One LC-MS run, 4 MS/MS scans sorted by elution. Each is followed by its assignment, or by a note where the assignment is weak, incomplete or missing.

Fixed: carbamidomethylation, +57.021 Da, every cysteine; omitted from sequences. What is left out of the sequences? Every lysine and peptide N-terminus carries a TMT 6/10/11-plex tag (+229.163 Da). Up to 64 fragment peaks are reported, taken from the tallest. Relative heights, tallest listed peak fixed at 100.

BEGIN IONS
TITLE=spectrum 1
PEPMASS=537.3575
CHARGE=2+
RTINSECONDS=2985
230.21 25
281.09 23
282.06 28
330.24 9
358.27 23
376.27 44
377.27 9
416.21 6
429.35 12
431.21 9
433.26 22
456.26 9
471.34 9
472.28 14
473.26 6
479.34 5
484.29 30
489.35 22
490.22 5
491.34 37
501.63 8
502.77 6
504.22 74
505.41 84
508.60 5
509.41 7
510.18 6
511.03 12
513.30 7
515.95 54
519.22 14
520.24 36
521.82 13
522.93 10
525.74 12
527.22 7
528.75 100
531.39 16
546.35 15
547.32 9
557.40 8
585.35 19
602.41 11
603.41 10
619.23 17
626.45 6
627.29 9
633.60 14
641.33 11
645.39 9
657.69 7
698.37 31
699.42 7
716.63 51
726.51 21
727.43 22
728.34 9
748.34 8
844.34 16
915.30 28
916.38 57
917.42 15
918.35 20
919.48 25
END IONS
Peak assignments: no ion series assigned
Top candidate: none found

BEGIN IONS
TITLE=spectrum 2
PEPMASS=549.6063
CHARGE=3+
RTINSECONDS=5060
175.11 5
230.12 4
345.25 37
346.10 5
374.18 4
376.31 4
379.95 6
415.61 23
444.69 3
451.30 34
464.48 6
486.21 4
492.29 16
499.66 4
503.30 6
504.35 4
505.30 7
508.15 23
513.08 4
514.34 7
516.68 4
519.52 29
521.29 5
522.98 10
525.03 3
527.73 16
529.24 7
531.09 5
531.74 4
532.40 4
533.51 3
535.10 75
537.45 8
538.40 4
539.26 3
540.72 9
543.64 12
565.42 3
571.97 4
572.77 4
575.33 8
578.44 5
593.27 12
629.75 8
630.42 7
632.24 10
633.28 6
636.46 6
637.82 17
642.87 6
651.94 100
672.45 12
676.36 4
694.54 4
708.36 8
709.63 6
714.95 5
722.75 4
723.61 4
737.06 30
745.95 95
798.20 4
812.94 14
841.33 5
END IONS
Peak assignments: no ion series assigned
Top candidate: unknown

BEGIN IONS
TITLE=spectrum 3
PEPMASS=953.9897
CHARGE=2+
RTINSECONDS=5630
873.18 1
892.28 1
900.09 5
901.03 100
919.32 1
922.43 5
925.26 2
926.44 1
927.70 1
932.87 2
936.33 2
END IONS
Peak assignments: no ion series assigned
Top candidate: unknown

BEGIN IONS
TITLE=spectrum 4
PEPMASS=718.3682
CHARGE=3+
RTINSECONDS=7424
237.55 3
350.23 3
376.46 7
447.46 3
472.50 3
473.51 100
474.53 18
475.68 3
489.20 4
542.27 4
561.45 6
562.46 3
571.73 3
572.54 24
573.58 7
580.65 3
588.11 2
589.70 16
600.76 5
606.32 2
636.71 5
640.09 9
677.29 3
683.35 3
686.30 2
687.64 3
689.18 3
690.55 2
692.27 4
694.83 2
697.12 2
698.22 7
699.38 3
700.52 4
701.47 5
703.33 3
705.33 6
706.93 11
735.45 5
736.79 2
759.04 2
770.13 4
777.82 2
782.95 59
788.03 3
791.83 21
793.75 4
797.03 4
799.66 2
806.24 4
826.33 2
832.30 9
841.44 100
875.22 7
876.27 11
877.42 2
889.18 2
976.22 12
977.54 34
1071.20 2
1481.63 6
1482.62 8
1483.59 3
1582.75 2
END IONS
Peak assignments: no ion series assigned
Top candidate: unassigned

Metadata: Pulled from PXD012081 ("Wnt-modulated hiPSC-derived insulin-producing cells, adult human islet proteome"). Source organism: Homo sapiens. The study tests whether modulating Wnt signalling (WNT3A, WNT4, WNT5A, WNT5B, WNT5A plus WNT5B, or the tankyrase inhibitor G007-LK) helps hiPSC-derived stage 7 insulin-producing cells mature toward adult human islets. Cells from three hiPSC lines at stages S6, S7 day 7, S7 day 14 and Wnt-modulated S7 cells, together with pooled adult human islets, were compared by TMT 11-plex global proteomics. Each LC-MS run is one basic-pH fraction of a multiplexed pool, so each run holds all conditions. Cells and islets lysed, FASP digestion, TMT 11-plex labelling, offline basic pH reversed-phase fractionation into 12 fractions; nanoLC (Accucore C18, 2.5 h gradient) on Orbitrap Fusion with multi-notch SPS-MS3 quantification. Enzyme: trypsin. Instrument used: Orbitrap Fusion. Fragmentation used: CID. Fragment masses are of low resolution, good to about 0.5 m/z.